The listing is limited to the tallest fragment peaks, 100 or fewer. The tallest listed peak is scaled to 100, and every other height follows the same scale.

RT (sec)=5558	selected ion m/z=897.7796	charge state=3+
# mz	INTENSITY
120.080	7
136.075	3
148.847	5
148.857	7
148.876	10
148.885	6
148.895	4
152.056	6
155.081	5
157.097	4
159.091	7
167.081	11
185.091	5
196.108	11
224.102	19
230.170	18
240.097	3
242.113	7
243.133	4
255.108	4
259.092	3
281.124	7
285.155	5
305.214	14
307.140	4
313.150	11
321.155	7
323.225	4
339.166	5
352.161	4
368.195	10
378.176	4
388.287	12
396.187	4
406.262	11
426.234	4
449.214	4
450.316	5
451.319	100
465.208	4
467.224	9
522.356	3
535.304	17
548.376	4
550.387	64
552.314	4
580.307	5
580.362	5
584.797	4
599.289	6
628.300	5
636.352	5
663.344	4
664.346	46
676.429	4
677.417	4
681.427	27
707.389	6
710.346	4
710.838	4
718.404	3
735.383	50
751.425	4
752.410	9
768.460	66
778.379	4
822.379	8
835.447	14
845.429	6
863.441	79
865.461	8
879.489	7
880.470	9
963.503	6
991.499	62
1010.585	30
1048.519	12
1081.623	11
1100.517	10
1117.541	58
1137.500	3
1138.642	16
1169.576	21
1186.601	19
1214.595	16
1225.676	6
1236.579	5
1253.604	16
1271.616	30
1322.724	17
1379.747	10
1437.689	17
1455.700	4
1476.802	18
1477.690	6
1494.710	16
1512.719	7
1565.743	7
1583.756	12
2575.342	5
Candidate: [+304.2071]-TEEAQQGS[+79.9663]PGPSGALESMVK[+304.2071]
ID confidence: confident, 99%
PTMs: a TMTpro tag on the N-terminus, phosphorylation on S8 and a TMTpro tag on K20; Explained intensity: 71%; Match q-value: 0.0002; Taxon: Mus musculus; Observed mass: 2690.317 Da; Order not fixed by the main ion series: L15-E16
Fragment annotation:
mz,ion
155.08,int. PG
157.10,int. PS-CO
167.08,int. PS-H2O
185.09,int. PS
224.10,int. GPS-H2O
242.11,int. GPS
243.13,int. LE
259.09,int. EE
305.21,intact tag
313.15,int. PSGA
339.17,int. PGPS
396.19,int. PGPSG
406.26,b(1)
426.23,int. PSGAL
451.32,y(1)
467.22,int. PGPSGA
535.30,b(2)
550.39,y(2)
636.35,a(3)
664.35,b(3)
681.43,y(3)
707.39,a(4)
735.38,b(4)
768.46,y(4)
835.45,a(5)
845.43,b(5)-H2O
863.44,b(5)
879.49,y(5)-H2O
880.47,y(5)-NH3
963.50,a(6)
991.50,b(6)
1010.59,y(6)
1048.52,b(7)
1081.62,y(7)
1117.54,b(8)-H3PO4
1138.64,y(8)
1214.60,b(9)-H3PO4
1225.68,y(9)
1271.62,b(10)-H3PO4
1322.72,y(10)
1379.75,y(11)
1455.70,b(12)-H3PO4
1476.80,y(12)
1512.72,b(13)-H3PO4
1583.76,b(14)-H3PO4

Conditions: Taxonomy: Mus musculus. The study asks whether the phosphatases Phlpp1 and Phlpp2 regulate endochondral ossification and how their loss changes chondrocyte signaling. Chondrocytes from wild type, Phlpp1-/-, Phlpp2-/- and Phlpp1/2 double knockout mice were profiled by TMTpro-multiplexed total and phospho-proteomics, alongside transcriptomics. Conditions of this sample: material: chondrocytes; extract: phosphopeptide enriched (Fe-NTA); fraction: 03. Proteins were proteolysed with trypsin. Mass spectrometer used: Orbitrap Fusion Lumos.